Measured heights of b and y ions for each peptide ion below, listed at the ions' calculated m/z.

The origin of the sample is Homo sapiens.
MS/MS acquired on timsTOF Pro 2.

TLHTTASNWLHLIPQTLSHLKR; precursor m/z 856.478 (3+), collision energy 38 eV
352.198 283 b3
453.246 345 b4
540.320 725 y9(2+)
553.357 265 y4
554.293 398 b5
625.330 88 b6
631.817 681 b11(2+)
688.359 999 b12(2+)
712.362 256 b7
744.902 274 b13(2+)
826.405 88 b8
857.457 699 b15(2+)
1007.571 274 y17(2+)
1012.485 115 b9
1058.095 592 y18(2+)
1076.568 389 b19(2+)
1079.632 318 y9
1108.619 504 y19(2+)
1125.569 336 b10
1177.148 389 y20(2+)
1192.716 477 y10
1197.158 460 b21(2+)
1262.628 477 b11
1305.800 88 y11
1375.712 97 b12
1442.859 389 y12
1555.943 283 y13

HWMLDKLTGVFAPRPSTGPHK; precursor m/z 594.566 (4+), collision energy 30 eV
324.146 480 b2
381.224 999 y3
438.246 125 y4
455.186 538 b3
462.742 826 b7(2+)
488.770 874 y9(2+)
524.288 451 y10(2+)
568.270 739 b4
597.823 471 y11(2+)
647.357 711 y12(2+)
664.845 519 b11(2+)
675.867 547 y13(2+)
683.297 346 b5
723.378 893 y7
726.391 461 y14(2+)
782.933 221 y15(2+)
811.392 250 b6
904.494 903 y17(2+)
976.532 288 y9
998.017 307 b18(2+)
1047.569 96 y10

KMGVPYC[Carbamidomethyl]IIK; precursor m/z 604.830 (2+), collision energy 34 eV
260.143 275 b2
260.197 724 y2
317.164 357 b3
373.281 265 y3
416.233 387 b4
513.285 306 b5
533.312 530 y4
676.349 235 b6
696.375 265 y5
793.428 846 y6
836.379 285 b7
892.496 520 y7
949.518 347 y8
1080.558 999 y9

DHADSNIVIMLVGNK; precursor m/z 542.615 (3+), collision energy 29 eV
253.093 398 b2
318.177 663 y3
324.130 460 b3
331.189 221 y6(2+)
377.162 97 b7(2+)
417.246 619 y4
426.696 398 b8(2+)
439.157 504 b4
526.189 362 b5
530.330 999 y5
548.758 336 b10(2+)
640.232 469 b6
661.370 858 y6
753.316 990 b7
774.454 248 y7
852.385 310 b8
873.523 300 y8
965.469 310 b9

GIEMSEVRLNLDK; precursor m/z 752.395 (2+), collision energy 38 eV
262.140 509 y2
300.155 999 b3
375.224 240 y3
431.196 769 b4
489.267 140 y4
602.351 350 y5
647.271 460 b6
758.452 210 y6
857.520 470 y7
986.563 539 y8
1073.595 140 y9
1129.567 340 b10
1204.635 100 y10
1242.651 500 b11
1333.678 100 y11
1357.678 919 b12

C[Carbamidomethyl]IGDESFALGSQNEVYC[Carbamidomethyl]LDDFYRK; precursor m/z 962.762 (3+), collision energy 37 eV
331.143 153 b3
446.170 333 b4
575.213 805 b5
613.346 153 y4
880.351 139 b8
947.425 166 y15(2+)
993.435 736 b9
1039.486 278 y17(2+)
1113.020 347 y18(2+)
1278.571 139 y21(2+)
1279.578 166 y9
1307.082 999 y22(2+)

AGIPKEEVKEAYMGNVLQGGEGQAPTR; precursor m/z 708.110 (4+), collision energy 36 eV
373.219 528 y3
444.257 562 y4
500.744 643 y10(2+)
541.298 287 b10(2+)
557.286 597 y11(2+)
572.315 976 y5
576.817 597 b11(2+)
629.337 723 y6
658.348 574 b12(2+)
692.352 149 y14(2+)
723.869 505 b13(2+)
725.383 126 b7
758.379 517 y7
809.401 586 b15(2+)
815.401 149 y8
824.451 241 b8
839.404 276 y16(2+)
858.935 344 b16(2+)
872.422 999 y9
915.477 126 b17(2+)
979.506 574 b18(2+)
1000.481 264 y10
1003.492 115 y19(2+)
1446.730 574 b13

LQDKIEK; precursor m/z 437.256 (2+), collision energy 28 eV
276.155 584 y2
357.177 999 b3
389.239 999 y3
485.272 154 b4
517.334 538 y4
598.356 661 b5
632.361 845 y5
760.420 369 y6